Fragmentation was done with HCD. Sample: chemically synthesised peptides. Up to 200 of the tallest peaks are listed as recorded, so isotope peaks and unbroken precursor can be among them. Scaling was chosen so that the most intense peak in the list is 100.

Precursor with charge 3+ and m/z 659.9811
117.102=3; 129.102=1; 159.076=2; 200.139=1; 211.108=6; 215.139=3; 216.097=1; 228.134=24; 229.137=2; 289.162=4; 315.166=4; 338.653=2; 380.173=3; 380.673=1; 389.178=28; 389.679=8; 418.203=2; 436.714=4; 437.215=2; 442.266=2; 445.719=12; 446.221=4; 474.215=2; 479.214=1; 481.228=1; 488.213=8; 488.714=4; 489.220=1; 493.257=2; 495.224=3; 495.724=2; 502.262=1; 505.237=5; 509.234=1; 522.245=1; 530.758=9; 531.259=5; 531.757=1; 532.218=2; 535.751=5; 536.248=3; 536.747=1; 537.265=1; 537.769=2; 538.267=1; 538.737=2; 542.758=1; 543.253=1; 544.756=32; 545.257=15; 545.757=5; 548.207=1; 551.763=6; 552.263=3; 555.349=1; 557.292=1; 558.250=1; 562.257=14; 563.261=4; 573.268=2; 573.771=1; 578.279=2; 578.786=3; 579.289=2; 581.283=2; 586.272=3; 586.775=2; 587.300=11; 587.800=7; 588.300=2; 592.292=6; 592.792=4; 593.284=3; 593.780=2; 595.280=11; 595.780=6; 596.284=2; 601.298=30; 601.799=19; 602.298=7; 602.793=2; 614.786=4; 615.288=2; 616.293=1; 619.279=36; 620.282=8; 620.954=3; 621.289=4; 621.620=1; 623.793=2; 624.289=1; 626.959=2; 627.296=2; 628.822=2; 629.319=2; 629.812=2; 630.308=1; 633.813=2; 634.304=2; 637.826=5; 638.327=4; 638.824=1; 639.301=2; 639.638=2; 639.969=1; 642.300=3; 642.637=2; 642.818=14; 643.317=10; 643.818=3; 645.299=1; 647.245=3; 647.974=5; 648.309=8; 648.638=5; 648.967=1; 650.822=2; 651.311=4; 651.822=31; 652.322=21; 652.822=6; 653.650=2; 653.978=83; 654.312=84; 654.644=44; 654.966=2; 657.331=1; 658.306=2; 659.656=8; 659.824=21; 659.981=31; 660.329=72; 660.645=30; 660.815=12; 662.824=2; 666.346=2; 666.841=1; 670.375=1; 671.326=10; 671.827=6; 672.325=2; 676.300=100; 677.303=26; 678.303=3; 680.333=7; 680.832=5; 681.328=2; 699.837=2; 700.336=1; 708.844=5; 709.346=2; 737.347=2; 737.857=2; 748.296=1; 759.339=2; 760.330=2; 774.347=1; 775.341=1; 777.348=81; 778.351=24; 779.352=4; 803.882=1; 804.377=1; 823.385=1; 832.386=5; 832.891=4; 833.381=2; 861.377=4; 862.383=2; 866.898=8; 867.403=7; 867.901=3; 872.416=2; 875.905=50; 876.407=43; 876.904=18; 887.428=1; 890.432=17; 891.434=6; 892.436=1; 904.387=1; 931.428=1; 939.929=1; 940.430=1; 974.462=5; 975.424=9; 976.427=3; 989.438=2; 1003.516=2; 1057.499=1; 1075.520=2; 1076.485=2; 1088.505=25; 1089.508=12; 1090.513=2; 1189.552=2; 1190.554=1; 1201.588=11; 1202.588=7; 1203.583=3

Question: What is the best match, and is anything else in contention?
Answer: VQSGC[Carbamidomethyl]DKEALLTGGGSENR
How sure: 99%

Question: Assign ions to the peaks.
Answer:
159.076 TG internal
200.139 a2+
211.108 b2-NH3+
215.139 LT internal
216.097 QS internal
228.134 b2+
229.137 b2+ 13C
289.162 y2+
315.166 b3+
338.653 y7++
380.173 y8-H2O++
380.673 y8-H2O++ 13C
389.178 y8++
389.679 y8++ 13C
418.203 y3+
436.714 y9-H2O++
437.215 y9-H2O++ 13C
442.266 KEAL internal
445.719 y9++
446.221 y9++ 13C
488.213 b9++
488.714 b9++ 13C
489.220 b9++ 13C2
493.257 y10-H2O++
502.262 y10++
505.237 y4+
532.218 b5+
535.751 b10-H2O++
536.248 b10-H2O++ 13C
536.747 b10-H2O++ 13C2
544.756 b10++
545.257 b10++ 13C
545.757 b10++ 13C2
562.257 y5+
563.261 y5+ 13C
592.292 b11-H2O++
592.792 b11-H2O++ 13C
601.298 b11++
601.799 b11++ 13C
602.298 b11++ 13C2
619.279 y6+
620.282 y6+ 13C
621.289 y6+ 13C2
626.959 y18+++
627.296 y18+++ 13C
642.818 b12-H2O++
643.317 b12-H2O++ 13C
643.818 b12-H2O++ 13C2
647.245 b6+
651.822 b12++
652.322 b12++ 13C
652.822 b12++ 13C2
653.978 prec-H2O+++
654.312 prec-H2O+++ 13C
654.644 prec-H2O+++ 13C2
659.981 prec+++
666.346 y13++
671.326 b13-H2O++
671.827 b13-H2O++ 13C
672.325 b13-H2O++ 13C2
676.300 y7+
677.303 y7+ 13C
678.303 y7+ 13C2
680.333 b13++
680.832 b13++ 13C
681.328 b13++ 13C2
699.837 b14-H2O++
700.336 b14-H2O++ 13C
708.844 b14++
709.346 b14++ 13C
737.347 b15++
759.339 y8-H2O+
775.341 b7+
777.348 y8+
778.351 y8+ 13C
779.352 y8+ 13C2
803.882 y15++
804.377 y15++ 13C
823.385 y16-H2O++
832.386 y16++
832.891 y16++ 13C
866.898 y17-H2O++
867.403 y17-H2O++ 13C
867.901 y17-H2O++ 13C2
872.416 y9-H2O+
875.905 y17++
876.407 y17++ 13C
876.904 y17++ 13C2
890.432 y9+
891.434 y9+ 13C
892.436 y9+ 13C2
904.387 b8+
931.428 y18-NH3++
939.929 y18++
940.430 y18++ 13C
975.424 b9+
976.427 b9+ 13C
1003.516 y10+
1088.505 b10+
1089.508 b10+ 13C
1090.513 b10+ 13C2
1201.588 b11+
1202.588 b11+ 13C
1203.583 b11+ 13C2